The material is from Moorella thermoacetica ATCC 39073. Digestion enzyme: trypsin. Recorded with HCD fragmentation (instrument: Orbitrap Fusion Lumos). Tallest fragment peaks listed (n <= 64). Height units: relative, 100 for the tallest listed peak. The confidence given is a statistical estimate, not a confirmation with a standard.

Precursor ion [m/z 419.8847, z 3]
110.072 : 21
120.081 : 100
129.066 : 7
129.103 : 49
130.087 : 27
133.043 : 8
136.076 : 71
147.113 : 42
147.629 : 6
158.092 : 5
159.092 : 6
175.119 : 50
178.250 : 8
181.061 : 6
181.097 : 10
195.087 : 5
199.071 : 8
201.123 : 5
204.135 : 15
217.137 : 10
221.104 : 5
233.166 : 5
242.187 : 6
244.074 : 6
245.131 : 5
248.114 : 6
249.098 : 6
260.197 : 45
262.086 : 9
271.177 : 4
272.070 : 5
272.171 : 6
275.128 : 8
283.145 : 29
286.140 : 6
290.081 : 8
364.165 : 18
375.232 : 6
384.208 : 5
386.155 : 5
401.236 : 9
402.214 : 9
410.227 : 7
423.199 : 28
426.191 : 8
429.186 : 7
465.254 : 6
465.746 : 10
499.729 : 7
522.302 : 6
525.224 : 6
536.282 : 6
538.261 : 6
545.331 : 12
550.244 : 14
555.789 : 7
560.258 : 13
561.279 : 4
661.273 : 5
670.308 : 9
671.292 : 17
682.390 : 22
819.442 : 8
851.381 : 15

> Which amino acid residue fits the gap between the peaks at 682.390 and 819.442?
They sit 137.052 apart, and that matches histidine (H) (residue mass 137.059).

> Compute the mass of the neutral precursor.
It is 1256.632 Da, since (m/z − 1.00728) × 3 gives that value.

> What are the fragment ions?
147.113 (y1 +K) | 260.197 (y2 +L) | 545.331 (y5 +GID) | 682.390 (y6 +H) | 819.442 (y7 +H) | 410.227 (y7++) | 555.789 (y9++ +YQ) | 499.729 (b8++) | 129.103 (y1-H2O) | 130.087 (y1-NH3) | 242.187 (y2-H2O) | 465.254 (y8-H2O++) | 465.746 (y8-NH3++) | 283.145 (a2) | 195.087 (int. HG) | 286.140 (int. GID) | 423.199 (int. HGID) | 429.186 (int. YQH) | 110.072 (H immonium) | 120.081 (F immonium) | 136.076 (Y immonium)

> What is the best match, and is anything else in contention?
FYQHHGIDLK 99%

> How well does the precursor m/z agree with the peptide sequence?
The theoretical m/z is 419.8840, which gives an error of +1.6 ppm.

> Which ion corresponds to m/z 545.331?
At m/z 545.331 the ion is y5, which denotes the last 5 residues (GIDLK), charge 1+.